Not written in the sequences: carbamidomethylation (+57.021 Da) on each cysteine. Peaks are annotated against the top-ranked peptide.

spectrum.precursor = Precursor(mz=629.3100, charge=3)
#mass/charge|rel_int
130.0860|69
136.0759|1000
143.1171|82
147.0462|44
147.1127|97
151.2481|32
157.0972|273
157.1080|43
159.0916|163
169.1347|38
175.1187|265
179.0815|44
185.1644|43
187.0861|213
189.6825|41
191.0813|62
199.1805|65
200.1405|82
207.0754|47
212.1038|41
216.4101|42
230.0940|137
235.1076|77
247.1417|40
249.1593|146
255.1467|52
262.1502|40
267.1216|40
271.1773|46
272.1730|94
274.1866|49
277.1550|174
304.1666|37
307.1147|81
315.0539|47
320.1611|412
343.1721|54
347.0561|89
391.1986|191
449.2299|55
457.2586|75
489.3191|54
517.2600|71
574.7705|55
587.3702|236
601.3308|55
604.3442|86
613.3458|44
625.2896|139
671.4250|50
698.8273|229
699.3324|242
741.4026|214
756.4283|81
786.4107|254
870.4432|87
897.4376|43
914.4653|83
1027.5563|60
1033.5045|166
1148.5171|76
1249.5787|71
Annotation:
ion	m/z
y1+	175.1187
y2+	262.1502
y4+	489.3191
y5+	604.3442
y6+	741.4026
y7+	870.4432
y8+	1033.5045
y8++	517.2600
y9++	574.7705
y10+	1249.5787
y10++	625.2896
y11++	698.8273
b1+	157.0972
b2+	320.1611
b3+	391.1986
y1-H2O+	157.1080
internal-YA	235.1076
immonium Y	136.0759
y11++ iso1	699.3324
Match: (carb)-LYAVFTDYEHDKVSR
Assignment confidence: firm, 99%
Molecular formula: C85H124N22O27 | Explained intensity: 52% | Bonds covered: 13 of 14 | Taxon: Homo sapiens

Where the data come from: The biological material was derived from Homo sapiens. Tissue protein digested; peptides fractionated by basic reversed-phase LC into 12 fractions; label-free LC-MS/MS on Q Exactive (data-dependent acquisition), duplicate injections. Sample conditions: material: lung tissue; clinical group: lung squamous cell carcinoma tumor; method: label-free LC-MS/MS, Q Exactive, basic reversed-phase fractionation; fraction: bRPLC fraction 11. The peptides result from digestion with trypsin. Fragmentation by HCD.